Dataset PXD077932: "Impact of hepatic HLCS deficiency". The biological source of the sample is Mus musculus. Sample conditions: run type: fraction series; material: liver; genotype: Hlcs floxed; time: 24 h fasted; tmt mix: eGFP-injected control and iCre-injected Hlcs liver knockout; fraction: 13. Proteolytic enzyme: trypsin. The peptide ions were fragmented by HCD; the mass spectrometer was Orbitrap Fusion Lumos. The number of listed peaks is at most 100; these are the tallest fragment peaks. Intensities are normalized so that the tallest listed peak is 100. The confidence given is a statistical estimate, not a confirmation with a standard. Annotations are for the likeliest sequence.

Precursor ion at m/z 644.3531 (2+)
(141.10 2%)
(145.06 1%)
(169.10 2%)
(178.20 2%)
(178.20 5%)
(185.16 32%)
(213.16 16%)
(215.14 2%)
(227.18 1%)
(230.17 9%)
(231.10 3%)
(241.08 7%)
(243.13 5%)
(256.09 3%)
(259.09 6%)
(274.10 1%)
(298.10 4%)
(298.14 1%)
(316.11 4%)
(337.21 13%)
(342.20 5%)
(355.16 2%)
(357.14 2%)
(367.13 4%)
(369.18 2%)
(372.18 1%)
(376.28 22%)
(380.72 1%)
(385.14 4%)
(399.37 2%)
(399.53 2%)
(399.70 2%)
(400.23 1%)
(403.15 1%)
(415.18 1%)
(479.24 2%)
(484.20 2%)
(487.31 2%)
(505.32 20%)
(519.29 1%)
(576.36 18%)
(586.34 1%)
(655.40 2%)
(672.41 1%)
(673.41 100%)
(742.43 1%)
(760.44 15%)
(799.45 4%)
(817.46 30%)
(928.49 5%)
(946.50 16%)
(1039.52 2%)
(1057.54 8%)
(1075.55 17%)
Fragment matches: {"141.10": "internal PA-CO", "145.06": "internal GS", "169.10": "internal PA", "185.16": "a2+", "213.16": "b2+", "215.14": "internal IE-CO", "230.17": "tag ion", "231.10": "internal EE-CO", "241.08": "internal EE-H2O", "243.13": "internal IE", "256.09": "internal EGS-H2O", "259.09": "internal EE", "274.10": "internal EGS", "298.10": "internal EEG-H2O", "298.14": "internal PAE", "316.11": "internal EEG", "342.20": "b3+", "372.18": "internal IEE", "376.28": "y1+", "380.72": "y5++", "400.23": "y6-H2O++", "403.15": "internal EEGS", "487.31": "y2-H2O+", "505.32": "y2+", "576.36": "y3+", "655.40": "y4-H2O+", "673.41": "y4+", "742.43": "y5-H2O+", "760.44": "y5+", "799.45": "y6-H2O+", "817.46": "y6+", "928.49": "y7-H2O+", "946.50": "y7+", "1057.54": "y8-H2O+", "1075.55": "y8+"}
Candidate: VIEEGSPAEK[+229.1629]
Assignment confidence: 99%
Molecular formula: C53[13C]4H95N12[15N]O20; Calculated mass: 1286.6921 Da; Matched intensity: 88%; Bonds covered: 8 of 9; Source protein: Na(+)/H(+) exchange regulatory cofactor NHE-RF3 (Pdzk1, Q9JIL4); Position in protein: 37-46; Organism: Mus musculus; Observed mass: 1286.692 Da; Order taken from the database: V1-I2